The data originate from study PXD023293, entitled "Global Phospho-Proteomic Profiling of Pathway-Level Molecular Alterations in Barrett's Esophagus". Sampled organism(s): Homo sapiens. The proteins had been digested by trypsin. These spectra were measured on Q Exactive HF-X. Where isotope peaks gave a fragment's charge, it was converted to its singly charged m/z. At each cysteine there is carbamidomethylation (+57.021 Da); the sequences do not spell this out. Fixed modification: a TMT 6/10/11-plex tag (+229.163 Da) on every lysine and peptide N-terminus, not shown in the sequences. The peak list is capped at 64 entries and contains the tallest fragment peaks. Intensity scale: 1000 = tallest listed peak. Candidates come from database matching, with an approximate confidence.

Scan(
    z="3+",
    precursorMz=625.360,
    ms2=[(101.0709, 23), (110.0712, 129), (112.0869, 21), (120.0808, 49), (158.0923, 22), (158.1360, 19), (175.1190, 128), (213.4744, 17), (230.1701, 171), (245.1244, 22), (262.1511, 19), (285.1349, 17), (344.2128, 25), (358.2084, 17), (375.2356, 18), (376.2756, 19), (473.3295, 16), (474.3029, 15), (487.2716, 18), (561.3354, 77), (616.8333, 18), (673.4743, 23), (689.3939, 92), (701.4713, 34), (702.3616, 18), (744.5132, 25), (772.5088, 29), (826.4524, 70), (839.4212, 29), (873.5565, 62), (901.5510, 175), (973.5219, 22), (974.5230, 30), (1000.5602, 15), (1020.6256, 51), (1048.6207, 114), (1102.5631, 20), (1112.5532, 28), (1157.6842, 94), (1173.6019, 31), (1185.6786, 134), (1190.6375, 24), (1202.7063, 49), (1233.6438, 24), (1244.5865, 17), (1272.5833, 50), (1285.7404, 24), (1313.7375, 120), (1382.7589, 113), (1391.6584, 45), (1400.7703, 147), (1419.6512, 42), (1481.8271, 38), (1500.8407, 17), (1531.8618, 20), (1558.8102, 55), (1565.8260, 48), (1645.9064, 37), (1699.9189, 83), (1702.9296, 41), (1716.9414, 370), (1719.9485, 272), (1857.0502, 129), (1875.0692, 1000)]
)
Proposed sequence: NKAEFHQSVISR
Reliability: 0.99
Also possible: nothing close
Chemical formula: C77[13C]8H138N22[15N]2O23 | Calculated mass: 1873.0576 Da | Bond coverage: 11 of 11 | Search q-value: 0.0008 | Protein: Desmoglein-3 (DSG3, P32926) | Protein positions: 351-362 | Order taken from the database: none
Assigned peaks:
175.1190	y1
262.1511	y2
375.2356	y3
474.3029	y4
561.3354	y5
689.3939	y6
826.4524	y7
973.5219	y8
1102.5631	y9
1173.6019	y10
344.2128	b1
701.4713	b2
772.5088	b3
901.5510	b4
1048.6207	b5
1185.6786	b6
1313.7375	b7
1400.7703	b8
158.0923	y1-NH3
245.1244	y2-NH3
358.2084	y3-NH3
1382.7589	b8-H2O
1481.8271	b9-H2O
673.4743	a2
744.5132	a3
873.5565	a4
1020.6256	a5
1157.6842	a6
1285.7404	a7
101.0709	imm. Q
110.0712	imm. H
112.0869	imm. R-NH3
120.0808	imm. F
230.1701	tag ion